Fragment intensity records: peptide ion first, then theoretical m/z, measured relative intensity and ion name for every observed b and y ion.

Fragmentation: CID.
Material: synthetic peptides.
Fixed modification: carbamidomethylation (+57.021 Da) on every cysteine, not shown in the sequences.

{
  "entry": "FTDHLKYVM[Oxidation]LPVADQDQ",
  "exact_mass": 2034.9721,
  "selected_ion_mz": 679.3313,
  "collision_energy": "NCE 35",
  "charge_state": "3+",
  "mz_array": [262.103, 371.698, 390.162, 453.229, 502.764, 505.189, 576.226, 614.293, 632.823, 730.884, 766.403, 768.392, 772.347, 823.916, 885.431, 887.945, 894.435, 944.959, 945.459],
  "intensity_array": [2, 2, 1, 1, 3, 4, 10, 2, 15, 40, 81, 1, 3, 45, 2, 100, 1, 2, 84],
  "assignment": ["y2", "b6^2", "y3", "b7^2", "b8^2", "y4", "y5", "b5", "b10^2", "b12^2", "b13^2", "y13^2", "y7", "b14^2", "y8", "b15^2", "y15^2", "y16^2", "b16^2"]
}

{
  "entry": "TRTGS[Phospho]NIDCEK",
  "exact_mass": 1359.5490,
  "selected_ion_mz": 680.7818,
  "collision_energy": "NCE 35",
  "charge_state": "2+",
  "mz_array": [258.156, 276.155, 359.204, 389.674, 416.225, 436.186, 501.684, 551.213, 552.207, 583.224, 607.729, 630.258, 664.297, 697.266, 778.340, 810.351, 925.378, 945.338, 1085.408, 1103.407, 1214.451],
  "intensity_array": [21, 5, 5, 2, 8, 100, 1, 43, 11, 6, 3, 10, 12, 4, 35, 25, 69, 3, 11, 15, 14],
  "assignment": ["b2", "y2", "b3", "y6^2", "b4", "y3", "y8^2", "y4", "y9^2", "b5", "b10^2", "y10^2", "y5", "b6", "y6", "b7", "b8", "y7", "b9", "y9", "b10"]
}

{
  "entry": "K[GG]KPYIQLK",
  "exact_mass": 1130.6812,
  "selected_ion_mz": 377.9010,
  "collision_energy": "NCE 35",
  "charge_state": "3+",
  "mz_array": [147.113, 186.124, 194.631, 234.650, 251.173, 260.197, 316.182, 332.705, 371.240, 381.231, 388.255, 436.753, 445.279, 468.293, 493.295, 501.340, 631.356, 664.403, 744.440, 761.456, 872.499, 889.551],
  "intensity_array": [13, 4, 3, 8, 12, 18, 18, 5, 54, 31, 50, 20, 91, 3, 17, 86, 8, 21, 4, 100, 4, 23],
  "assignment": ["y1", "b2^2", "y3^2", "b3^2", "y4^2", "y2", "b4^2", "y5^2", "b2", "y6^2", "y3", "b6^2", "y7^2", "b3", "b7^2", "y4", "b4", "y5", "b5", "y6", "b6", "y7"]
}